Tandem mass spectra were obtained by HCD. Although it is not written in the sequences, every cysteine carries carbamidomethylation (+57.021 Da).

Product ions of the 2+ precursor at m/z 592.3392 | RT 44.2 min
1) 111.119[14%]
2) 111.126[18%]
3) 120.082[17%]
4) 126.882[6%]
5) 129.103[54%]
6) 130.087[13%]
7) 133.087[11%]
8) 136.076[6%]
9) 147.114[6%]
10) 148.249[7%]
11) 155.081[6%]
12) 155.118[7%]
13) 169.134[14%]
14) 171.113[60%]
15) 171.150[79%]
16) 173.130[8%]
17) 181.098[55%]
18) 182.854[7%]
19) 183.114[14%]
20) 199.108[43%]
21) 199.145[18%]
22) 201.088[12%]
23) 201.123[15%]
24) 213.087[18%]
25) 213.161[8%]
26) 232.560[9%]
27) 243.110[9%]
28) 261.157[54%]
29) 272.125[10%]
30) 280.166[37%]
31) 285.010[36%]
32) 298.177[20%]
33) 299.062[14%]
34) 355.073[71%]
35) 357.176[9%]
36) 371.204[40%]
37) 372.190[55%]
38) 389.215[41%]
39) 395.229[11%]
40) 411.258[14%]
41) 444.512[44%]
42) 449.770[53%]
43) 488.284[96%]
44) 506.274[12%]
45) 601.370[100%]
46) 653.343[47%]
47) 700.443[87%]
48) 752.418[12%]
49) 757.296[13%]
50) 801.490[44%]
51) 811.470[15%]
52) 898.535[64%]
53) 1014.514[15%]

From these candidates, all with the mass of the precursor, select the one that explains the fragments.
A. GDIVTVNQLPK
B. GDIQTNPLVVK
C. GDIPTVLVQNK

(C)

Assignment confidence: 98%
Labelled peaks: 147.114: y1 +K | 261.157: y2 +N | 389.215: y3 +Q | 488.284: y4 +V | 601.370: y5 +L | 700.443: y6 +V | 801.490: y7 +T | 898.535: y8 +P | 449.770: y8++ | 129.103: y1-H2O | 130.087: y1-NH3 | 371.204: y3-H2O | 372.190: y3-NH3 | 280.166: internal-PTV-H2O | 298.177: internal-PTV | 411.258: internal-IPTV